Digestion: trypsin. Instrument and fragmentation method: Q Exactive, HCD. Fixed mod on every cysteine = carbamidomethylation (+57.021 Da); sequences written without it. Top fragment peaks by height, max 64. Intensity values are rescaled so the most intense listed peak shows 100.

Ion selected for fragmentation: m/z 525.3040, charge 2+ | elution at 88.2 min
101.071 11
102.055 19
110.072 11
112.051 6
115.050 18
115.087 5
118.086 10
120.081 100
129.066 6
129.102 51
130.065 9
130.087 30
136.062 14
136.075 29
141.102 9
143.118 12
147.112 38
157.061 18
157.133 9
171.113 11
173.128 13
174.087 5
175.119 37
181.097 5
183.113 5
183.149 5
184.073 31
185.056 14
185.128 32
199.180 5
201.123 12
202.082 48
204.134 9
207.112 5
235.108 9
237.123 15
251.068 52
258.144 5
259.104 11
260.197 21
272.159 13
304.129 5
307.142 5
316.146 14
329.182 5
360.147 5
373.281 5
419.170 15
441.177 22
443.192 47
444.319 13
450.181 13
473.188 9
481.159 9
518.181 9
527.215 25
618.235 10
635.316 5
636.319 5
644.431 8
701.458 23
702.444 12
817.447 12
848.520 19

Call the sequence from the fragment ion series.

The neutral mass calculated from the precursor m/z 525.3040 and charge 2+ is 1048.593 Da.

With water plus a proton (19.018) as the starting point, the y ladder from the C-terminus reads:
y1 147.112: +128.094 = K
y2 260.197: +113.085 = L/I
y3 373.281: +113.084 = L/I
y4 444.319: +71.038 = A
y6 644.431: +200.112 = possibly L/I + S, or T + V (order not shown)
y7 701.458: +57.027 = G
y8 848.520: +147.062 = F
From the last y ion to the intact peptide (MH+): 201.08 = possibly N + S (order not shown)

So far the sequence reads <201.08>FG<200.112>ALLK, with masses in place of the unread parts. L stands for leucine or isoleucine, which have the same mass.

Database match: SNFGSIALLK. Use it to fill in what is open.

The gap of 201.08 is SN, calculated 201.075.
The gap of 200.112 is SI, calculated 200.116.
The peptide's calculated mass is 1048.592 Da.

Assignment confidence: high
Marked peaks:
imm F	120.081
y1-H2O	129.102
b2	202.082
y1	147.112
b2-H2O	184.073
y1-NH3	130.087
y7	701.458
y2	260.197
y8	848.520
b2-NH3	185.056
y4	444.319
internal SIA	272.159
y6	644.431
y3	373.281
internal GSI	258.144
internal GSIA	329.182
a2	174.087